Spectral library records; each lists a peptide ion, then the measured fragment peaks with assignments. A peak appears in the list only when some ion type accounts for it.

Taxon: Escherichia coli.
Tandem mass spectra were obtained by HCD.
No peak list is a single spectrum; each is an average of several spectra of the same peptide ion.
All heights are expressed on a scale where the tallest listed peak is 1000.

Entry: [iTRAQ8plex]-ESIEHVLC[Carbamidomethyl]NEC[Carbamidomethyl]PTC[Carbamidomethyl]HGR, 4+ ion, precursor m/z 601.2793
102.056 <217> (immonium E)
110.073 <1000> (immonium H)
133.044 <313> (immonium C(cam))
175.120 <212> (y1)
232.142 <92> (y2)
305.212 <176> (intact tag)
364.172 <63> (y6++)
369.203 <72> (y3)
434.257 <103> (b1)
450.742 <343> (b5++)
500.278 <188> (b6++)
521.291 <93> (b2)
529.231 <80> (y4)
556.823 <70> (b7++)
630.281 <92> (y5)
634.372 <80> (b3)
636.839 <47> (b8++)
693.861 <39> (b9++)
709.314 <40> (y6-H2O)
727.336 <338> (y6)
763.417 <220> (b4)
882.460 <62> (b5-H2O)
887.356 <48> (y7)
900.479 <124> (b5)
Chance of being right: 99%

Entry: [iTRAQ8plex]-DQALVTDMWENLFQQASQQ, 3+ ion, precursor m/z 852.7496
101.072 <265> (immonium Q)
102.056 <38> (immonium E)
104.054 <205> (immonium M)
129.067 <94> (y1-H2O)
130.051 <506> (y1-NH3)
147.077 <557> (y1)
159.080 <29> (internal AS)
159.093 <1000> (immonium W)
198.090 <42> (internal SQ-H2O)
199.073 <45> (internal TD-H2O)
200.105 <65> (internal QA)
200.141 <68> (internal NL-CO)
216.100 <201> (internal SQ)
217.083 <55> (internal TD)
226.084 <41> (internal EN-H2O)
228.136 <63> (internal NL)
244.094 <65> (internal EN)
257.126 <361> (y2-H2O)
258.109 <258> (y2-NH3)
269.126 <70> (internal QAS-H2O)
275.136 <81> (y2)
276.137 <163> (internal FQ)
287.137 <46> (internal QAS)
290.134 <38> (internal MW-CO)
305.211 <29> (intact tag)
316.126 <70> (internal WE)
318.129 <39> (internal MW)
328.165 <43> (internal QQA)
339.169 <29> (internal ENL-H2O)
345.143 <83> (y3-NH3)
348.125 <27> (internal TDM)
357.180 <43> (internal ENL)
362.171 <58> (y3)
375.206 <41> (internal NLF)
404.196 <75> (internal FQQ)
415.197 <44> (y4-H2O)
420.240 <269> (b1)
430.174 <56> (internal WEN)
433.210 <24> (y4)
475.233 <33> (internal FQQA)
543.257 <55> (y5-H2O)
548.300 <185> (b2)
619.338 <478> (b3)
671.317 <29> (y6-H2O)
704.428 <52> (a4)
732.422 <542> (b4)
803.501 <27> (a5)
831.492 <307> (b5)
914.533 <30> (b6-H2O)
932.542 <56> (b6)
1029.561 <26> (b7-H2O)
1047.568 <405> (b7)
1150.613 <24> (a8)
1178.610 <255> (b8)
1364.683 <43> (b9)
1493.734 <27> (b10)
Chance of being right: 99%

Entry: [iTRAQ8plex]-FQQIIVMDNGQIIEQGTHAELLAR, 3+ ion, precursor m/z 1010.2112
101.072 <543> (immonium Q)
102.056 <96> (immonium E)
104.054 <316> (immonium M)
110.072 <987> (immonium H)
175.121 <686> (y1)
246.158 <271> (y2)
305.211 <663> (intact tag)
359.242 <202> (y3)
405.235 <93> (y7++)
452.280 <437> (b1)
472.327 <219> (y4)
539.298 <88> (y10-H2O++)
539.794 <221> (y10-NH3++)
580.344 <425> (b2)
601.364 <226> (y5)
669.369 <110> (y12++)
672.410 <374> (y6)
708.402 <831> (b3)
793.492 <93> (a4)
809.460 <303> (y7)
821.481 <951> (b4)
910.524 <190> (y8)
934.571 <1000> (b5)
967.537 <643> (y9)
1033.637 <753> (b6)
1078.565 <87> (y10-NH3)
1095.585 <335> (y10)
1164.663 <215> (b7)
1224.637 <875> (y11)
1279.688 <124> (b8)
1280.689 <227> (y23-NH3++)
1337.726 <665> (y12)
1450.790 <106> (b10)
Chance of being right: 99%

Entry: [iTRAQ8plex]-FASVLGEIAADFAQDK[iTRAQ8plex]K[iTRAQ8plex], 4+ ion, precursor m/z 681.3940
101.072 <217> (immonium Q)
102.056 <595> (immonium E)
258.113 <117> (internal AAD)
300.158 <266> (internal LGE)
305.212 <403> (intact tag)
442.315 <232> (y2++)
451.319 <1000> (y1)
452.329 <91> (y1 isotope)
523.321 <245> (b2)
563.858 <72> (y4++)
592.342 <419> (b3-H2O)
599.378 <186> (y5++)
610.352 <513> (b3)
672.911 <200> (y6++)
691.411 <281> (b4-H2O)
709.422 <620> (b4)
730.430 <158> (y7++)
730.923 <131> (y7++ isotope)
765.944 <254> (y8++)
801.465 <319> (y9++)
822.501 <320> (b5)
858.002 <70> (y10++)
879.528 <307> (b6)
951.033 <66> (y12++)
951.532 <91> (y12++ isotope)
1008.574 <634> (b7)
Chance of being right: 99%

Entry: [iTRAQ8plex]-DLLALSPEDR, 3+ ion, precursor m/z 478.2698
102.056 <42> (immonium E)
175.119 <547> (y1)
199.108 <72> (internal PE-CO)
227.103 <52> (internal PE)
258.625 <189> (y4++)
290.147 <220> (y2)
420.238 <1000> (b1)
505.326 <109> (a2)
516.243 <358> (y4)
533.321 <590> (b2)
603.275 <363> (y5)
646.406 <348> (b3)
716.355 <142> (y6)
717.452 <157> (b4)
787.396 <138> (y7)
Chance of being right: 99%